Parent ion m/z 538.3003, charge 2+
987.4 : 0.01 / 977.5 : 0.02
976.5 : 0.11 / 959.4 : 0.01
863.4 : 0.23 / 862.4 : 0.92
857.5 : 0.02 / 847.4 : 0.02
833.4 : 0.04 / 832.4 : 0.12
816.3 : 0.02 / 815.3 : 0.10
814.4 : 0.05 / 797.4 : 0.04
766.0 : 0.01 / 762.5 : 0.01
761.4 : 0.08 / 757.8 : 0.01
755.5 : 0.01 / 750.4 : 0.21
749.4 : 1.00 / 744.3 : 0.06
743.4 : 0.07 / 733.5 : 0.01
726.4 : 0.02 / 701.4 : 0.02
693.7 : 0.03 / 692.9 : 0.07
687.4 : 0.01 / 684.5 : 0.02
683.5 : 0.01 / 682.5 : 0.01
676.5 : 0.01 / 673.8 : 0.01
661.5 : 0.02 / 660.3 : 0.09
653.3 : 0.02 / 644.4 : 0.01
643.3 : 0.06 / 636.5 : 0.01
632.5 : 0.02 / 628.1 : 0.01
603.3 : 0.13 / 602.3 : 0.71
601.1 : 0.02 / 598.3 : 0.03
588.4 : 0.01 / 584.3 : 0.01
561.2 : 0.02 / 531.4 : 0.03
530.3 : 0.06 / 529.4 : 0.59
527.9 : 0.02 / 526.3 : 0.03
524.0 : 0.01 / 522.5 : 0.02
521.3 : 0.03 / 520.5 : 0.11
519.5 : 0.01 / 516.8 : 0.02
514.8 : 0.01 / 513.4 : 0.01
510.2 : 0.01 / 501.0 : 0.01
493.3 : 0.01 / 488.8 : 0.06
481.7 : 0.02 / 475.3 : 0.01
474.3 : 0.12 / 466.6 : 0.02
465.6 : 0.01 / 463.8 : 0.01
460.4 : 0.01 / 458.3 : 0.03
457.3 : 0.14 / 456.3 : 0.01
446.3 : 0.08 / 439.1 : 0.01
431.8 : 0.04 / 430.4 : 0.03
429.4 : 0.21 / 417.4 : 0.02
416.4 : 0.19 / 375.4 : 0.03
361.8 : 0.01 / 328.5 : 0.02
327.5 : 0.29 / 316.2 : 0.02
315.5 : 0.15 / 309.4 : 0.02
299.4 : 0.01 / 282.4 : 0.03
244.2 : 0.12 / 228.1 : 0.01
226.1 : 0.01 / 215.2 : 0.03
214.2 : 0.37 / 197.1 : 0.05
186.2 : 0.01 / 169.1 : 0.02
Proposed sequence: VNLFWTAPK, 0.99
Modifications: none
Matched intensity: 71%
Bonds covered: 7 of 8
From protein: Reelin domain-containing protein (BEMITA_LOCUS7510, A0A9P0F4H4)
Position in protein: 121-129
Precursor neutral mass: 1074.586 Da
Order not shown by the fragments: P8-K9
Annotated peaks:
ion	m/z
b2-NH3	197.1
b2	214.2
y2	244.2
y4	416.4
y4 13C	417.4
y7++	431.8
b4	474.3
b4 13C	475.3
y8++	488.8
precursor-H2O++	529.4
y5	602.3
y5 13C	603.3
b5-NH3	643.3
b5-NH3 13C	644.4
b5	660.3
b5 13C	661.5
b6-H2O	743.4
y6	749.4
y6 13C	750.4
b6	761.4
b6 13C	762.5
b7-H2O	814.4
b7-NH3	815.3
b7-NH3 13C	816.3
b7	832.4
b7 13C	833.4
y7	862.4
y7 13C	863.4
y8	976.5
y8 13C	977.5

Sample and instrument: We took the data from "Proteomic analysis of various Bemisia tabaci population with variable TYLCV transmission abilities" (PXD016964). The specimen is from Bemisia tabaci. Experimental condition: material: whole adult insects; medium: cotton seedlings. Peptides were produced with trypsin as the protease. Mass spectrometer used: LTQ Orbitrap Velos. Fragments were measured at unit resolution, so match them within 0.5 m/z.